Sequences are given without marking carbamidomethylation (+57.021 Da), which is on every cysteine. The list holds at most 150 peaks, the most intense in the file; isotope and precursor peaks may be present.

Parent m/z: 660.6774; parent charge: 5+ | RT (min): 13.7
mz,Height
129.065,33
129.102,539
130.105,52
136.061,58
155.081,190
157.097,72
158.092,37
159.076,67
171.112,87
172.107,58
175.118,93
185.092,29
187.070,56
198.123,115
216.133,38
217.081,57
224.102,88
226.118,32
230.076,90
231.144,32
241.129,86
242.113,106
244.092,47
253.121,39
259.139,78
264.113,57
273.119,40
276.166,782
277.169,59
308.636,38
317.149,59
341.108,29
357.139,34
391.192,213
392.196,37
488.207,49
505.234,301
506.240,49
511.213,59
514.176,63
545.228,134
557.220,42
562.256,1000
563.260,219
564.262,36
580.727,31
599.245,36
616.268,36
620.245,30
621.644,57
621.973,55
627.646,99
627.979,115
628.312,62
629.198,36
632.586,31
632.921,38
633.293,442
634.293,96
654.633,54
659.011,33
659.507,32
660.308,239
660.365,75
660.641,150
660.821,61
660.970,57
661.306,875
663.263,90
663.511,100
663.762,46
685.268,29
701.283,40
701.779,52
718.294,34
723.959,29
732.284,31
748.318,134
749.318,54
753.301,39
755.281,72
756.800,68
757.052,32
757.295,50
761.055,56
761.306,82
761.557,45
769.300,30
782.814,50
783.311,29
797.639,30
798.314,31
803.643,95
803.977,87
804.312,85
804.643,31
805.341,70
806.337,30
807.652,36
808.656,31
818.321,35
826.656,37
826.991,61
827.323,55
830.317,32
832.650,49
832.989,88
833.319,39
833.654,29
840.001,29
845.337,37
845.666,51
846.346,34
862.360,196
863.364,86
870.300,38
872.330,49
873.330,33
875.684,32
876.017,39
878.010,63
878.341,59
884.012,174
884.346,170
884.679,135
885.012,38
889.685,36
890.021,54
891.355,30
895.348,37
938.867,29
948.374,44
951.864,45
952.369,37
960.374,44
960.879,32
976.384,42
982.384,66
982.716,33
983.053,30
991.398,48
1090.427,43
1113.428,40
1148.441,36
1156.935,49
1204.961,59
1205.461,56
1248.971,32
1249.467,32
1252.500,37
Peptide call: (+43.01)-KSPGDEDDKDCKEEENKSSSEGGDAGNDTR - very likely
Modified residues: carbamylation on the N-terminus | Precursor error: +3.2 ppm | Cleavages seen: 14 of 29 | Neutral mass: 3298.351 Da | Residues whose order the peaks leave open: P3-N16
Peak identities:
* 175.12 = y1 +R
* 276.17 = y2 +T
* 391.19 = y3 +D
* 505.23 = y4 +N
* 253.12 = y4²⁺
* 562.26 = y5 +G
* 633.29 = y6 +A
* 317.15 = y6²⁺
* 748.32 = y7 +D
* 805.34 = y8 +G
* 862.36 = y9 +G
* 991.40 = y10 +E
* 1252.50 = y13 +SSS
* 172.11 = b1 +(+43.01)-K
* 259.14 = b2 +S
* 960.37 = b16²⁺
* 889.69 = b24³⁺
* 158.09 = y1-NH3
* 488.21 = y4-NH3
* 545.23 = y5-NH3
* 273.12 = y5-NH3²⁺
* 616.27 = y6-NH3
* 308.64 = y6-NH3²⁺
* 845.34 = y9-NH3
* 1148.44 = y12-NH3
* 241.13 = b2-H2O
* 242.11 = b2-NH3
* 511.21 = b5-NH3
* 755.28 = b7-NH3
* 870.30 = b8-NH3
* 1113.43 = b10-NH3
* 557.22 = b10-NH3²⁺
* 701.28 = b12-NH3²⁺
* 830.32 = b14-NH3²⁺
* 951.86 = b16-NH3²⁺
* 231.14 = a2
* 129.07 = AG internal
* 155.08 = PG internal
* 157.10 = SP-CO internal
* 159.08 = EG-CO internal
* 185.09 = SP internal
* 187.07 = EG internal
* 198.12 = KS-H2O internal
* 216.13 = KS internal
* 217.08 = SE internal
* 230.08 = ND internal
* 244.09 = EN internal
* 357.14 = SPGD internal
* 514.18 = PGDED internal
* 629.20 = PGDEDD internal
* 277.17 = y2 M+1
* 392.20 = y3 M+1
* 506.24 = y4 M+1
* 563.26 = y5 M+1
* 564.26 = y5 M+2
* 634.29 = y6 M+1
* 701.78 = b12-NH3²⁺ M+1
* 749.32 = y7 M+1
* 806.34 = y8 M+1
* 846.35 = y9-NH3 M+1
* 863.36 = y9 M+1
* 890.02 = b24³⁺ M+1
* 952.37 = b16-NH3²⁺ M+1
* 960.88 = b16²⁺ M+1

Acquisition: The sample was taken from Homo sapiens. Recorded for this sample: clinical group: histologically normal; time: fetal; material: testis; extract: basic reversed-phase peptide fractionation; method: basic reversed-phase fractionation, LTQ Orbitrap Elite; fraction: 17. The digestion used trypsin. Dissociation method: HCD.